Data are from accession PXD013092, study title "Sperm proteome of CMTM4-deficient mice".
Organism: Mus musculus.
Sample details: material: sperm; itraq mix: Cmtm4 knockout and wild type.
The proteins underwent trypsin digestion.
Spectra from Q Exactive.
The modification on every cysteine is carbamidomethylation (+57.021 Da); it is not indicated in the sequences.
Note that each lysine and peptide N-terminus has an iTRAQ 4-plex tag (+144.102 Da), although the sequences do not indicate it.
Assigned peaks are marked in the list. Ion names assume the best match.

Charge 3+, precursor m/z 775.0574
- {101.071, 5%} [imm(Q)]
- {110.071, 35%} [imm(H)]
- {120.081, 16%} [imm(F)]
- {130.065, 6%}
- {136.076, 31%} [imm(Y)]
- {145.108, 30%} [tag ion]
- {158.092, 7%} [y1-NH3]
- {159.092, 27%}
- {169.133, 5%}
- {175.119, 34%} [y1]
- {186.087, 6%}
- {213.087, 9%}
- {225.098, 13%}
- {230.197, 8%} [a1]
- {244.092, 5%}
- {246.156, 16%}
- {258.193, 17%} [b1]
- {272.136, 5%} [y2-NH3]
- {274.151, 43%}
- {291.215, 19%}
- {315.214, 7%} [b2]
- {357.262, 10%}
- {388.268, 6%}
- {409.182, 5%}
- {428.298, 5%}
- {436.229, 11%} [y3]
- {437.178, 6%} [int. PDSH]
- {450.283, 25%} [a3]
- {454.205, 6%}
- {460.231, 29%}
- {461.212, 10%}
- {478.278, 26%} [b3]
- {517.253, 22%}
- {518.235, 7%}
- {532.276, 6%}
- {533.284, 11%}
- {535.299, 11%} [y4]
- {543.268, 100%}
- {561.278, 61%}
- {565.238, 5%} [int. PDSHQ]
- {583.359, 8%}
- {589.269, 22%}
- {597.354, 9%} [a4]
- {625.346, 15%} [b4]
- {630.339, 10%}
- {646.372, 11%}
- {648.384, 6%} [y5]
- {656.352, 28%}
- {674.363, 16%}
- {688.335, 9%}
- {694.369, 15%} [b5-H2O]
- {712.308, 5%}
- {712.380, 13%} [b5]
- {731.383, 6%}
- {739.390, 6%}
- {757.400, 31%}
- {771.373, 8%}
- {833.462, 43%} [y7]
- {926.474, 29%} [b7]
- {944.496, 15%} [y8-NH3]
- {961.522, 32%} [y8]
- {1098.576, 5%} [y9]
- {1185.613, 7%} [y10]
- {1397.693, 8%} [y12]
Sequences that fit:
#1 LGYFSVDPDSHQGQIVFNR (confidence 0.99)
Formula: C102[13C]3H155N28[15N]O31
Precursor error: -0.5 ppm
Share of listed intensity explained: 45%
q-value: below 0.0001
From protein: Glutamine--tRNA ligase (Qars1, Q8BML9)
Position in protein: 746-764